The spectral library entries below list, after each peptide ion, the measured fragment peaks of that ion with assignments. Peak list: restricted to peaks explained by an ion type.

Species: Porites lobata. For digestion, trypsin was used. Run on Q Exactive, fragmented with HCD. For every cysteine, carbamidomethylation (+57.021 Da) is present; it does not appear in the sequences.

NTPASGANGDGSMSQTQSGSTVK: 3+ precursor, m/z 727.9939
169.097 15 int(PA)
188.103 64 a2+
191.085 4 int(SM-CO)
198.088 4 b2-H2O+
216.098 84 b2+
219.080 4 int(SM)
230.113 8 int(QT)
246.181 14 y2+
256.129 16 int(PAS)
295.140 8 b3-H2O+
313.150 5 b3+
344.685 5 y7-H2O++
347.229 14 y3+
366.177 8 b4-H2O+
384.187 19 b4+
404.214 5 y8++
434.260 12 y4+
453.209 10 b5-H2O+
491.283 34 y5+
498.230 8 int(PASGAN)
502.754 4 y10-H2O++
578.314 60 y6+
581.268 8 b7-H2O+
688.363 8 y7-H2O+
689.347 20 y7-NH3+
706.373 41 y7+
789.412 9 y8-H2O+
807.420 100 y8+
917.469 10 y9-H2O+
918.454 19 y9-NH3+
935.480 26 y9+
974.935 16 y21-H2O++
983.942 36 y21++
1004.500 18 y10-H2O+
1005.490 14 y10-NH3+
1011.414 17 b12-H2O+
1012.398 8 b12-NH3+
1022.511 66 y10+
1029.421 9 b12+
1153.548 16 y11+
1160.465 4 b13+
1240.585 4 y12+
1297.607 16 y13+
1469.653 5 y15+
How sure: very high